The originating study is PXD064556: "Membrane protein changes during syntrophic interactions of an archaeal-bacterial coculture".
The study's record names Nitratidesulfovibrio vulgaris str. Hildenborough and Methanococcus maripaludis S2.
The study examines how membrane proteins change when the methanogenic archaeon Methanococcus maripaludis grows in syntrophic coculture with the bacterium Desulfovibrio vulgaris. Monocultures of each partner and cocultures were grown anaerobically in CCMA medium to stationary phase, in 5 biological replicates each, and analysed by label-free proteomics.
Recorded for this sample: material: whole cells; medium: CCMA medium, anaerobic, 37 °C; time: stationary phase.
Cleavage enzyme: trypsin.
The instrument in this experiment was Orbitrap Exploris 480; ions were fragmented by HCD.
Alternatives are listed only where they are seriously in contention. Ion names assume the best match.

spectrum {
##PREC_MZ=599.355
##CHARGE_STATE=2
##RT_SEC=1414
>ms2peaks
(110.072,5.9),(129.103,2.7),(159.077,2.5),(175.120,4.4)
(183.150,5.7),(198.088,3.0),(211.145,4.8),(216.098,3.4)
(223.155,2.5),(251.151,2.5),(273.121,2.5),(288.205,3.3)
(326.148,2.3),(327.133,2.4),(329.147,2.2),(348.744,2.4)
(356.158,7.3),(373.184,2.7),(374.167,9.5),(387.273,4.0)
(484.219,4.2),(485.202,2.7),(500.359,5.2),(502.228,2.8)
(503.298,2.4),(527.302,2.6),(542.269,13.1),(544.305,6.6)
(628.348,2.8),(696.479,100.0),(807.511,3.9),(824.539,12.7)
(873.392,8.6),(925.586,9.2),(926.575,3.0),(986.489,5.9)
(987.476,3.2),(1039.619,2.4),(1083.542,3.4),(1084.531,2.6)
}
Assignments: 159.077: b2, 175.120: y1, 198.088: int NT-H2O, 216.098: int NT, 273.121: b3, 288.205: y2, 348.744: y6^2+, 356.158: b4-H2O, 374.167: b4, 387.273: y3, 484.219: b5-H2O, 485.202: b5-NH3, 500.359: y4, 502.228: b5, 696.479: y6, 807.511: y7-NH3, 824.539: y7, 925.586: y8
Possible peptides:
1. ASNTQPVLVLR [almost certain, 99%]
Share of listed intensity explained: 67% | Bond coverage: 8 of 10 | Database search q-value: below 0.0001 | Source protein: Phosphomannomutase (DVU_0685, Q72E93) | Location: 415-425